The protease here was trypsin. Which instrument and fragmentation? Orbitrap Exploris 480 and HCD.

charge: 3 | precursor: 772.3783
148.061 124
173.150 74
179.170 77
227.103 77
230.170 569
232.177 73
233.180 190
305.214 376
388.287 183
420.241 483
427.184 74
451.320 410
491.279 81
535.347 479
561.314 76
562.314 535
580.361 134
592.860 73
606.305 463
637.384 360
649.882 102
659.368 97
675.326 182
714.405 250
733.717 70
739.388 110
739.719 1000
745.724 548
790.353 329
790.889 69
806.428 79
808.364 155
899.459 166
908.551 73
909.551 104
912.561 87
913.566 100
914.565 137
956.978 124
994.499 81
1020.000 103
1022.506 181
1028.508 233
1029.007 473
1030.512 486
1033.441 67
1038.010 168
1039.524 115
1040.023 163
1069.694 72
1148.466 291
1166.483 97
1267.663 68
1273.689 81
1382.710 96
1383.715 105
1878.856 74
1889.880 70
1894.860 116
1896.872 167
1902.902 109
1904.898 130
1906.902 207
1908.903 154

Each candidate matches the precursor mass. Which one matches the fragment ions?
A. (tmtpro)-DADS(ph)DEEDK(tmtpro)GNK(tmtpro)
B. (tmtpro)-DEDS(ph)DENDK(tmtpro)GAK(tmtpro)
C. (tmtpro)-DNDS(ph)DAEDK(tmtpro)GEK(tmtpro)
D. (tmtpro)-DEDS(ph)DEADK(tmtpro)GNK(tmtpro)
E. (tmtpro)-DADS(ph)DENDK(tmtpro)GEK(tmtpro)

E

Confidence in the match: 99%
Peak annotations:
- 305.214: tag ion
- 420.241: b1
- 451.320: y1
- 491.279: b2
- 535.347: y4^2
- 580.361: y2
- 592.860: y5^2
- 606.305: b3
- 637.384: y3
- 649.882: y6^2
- 675.326: b4-H3PO4
- 714.405: y7^2
- 739.719: prec-H3PO4^3
- 790.353: b5-H3PO4
- 790.889: b9-H3PO4^2
- 806.428: y9-H3PO4^2
- 899.459: y11-H3PO4^2
- 1033.441: b7-H3PO4
- 1069.694: y4
- 1148.466: b8-H3PO4
- 1878.856: y11-NH3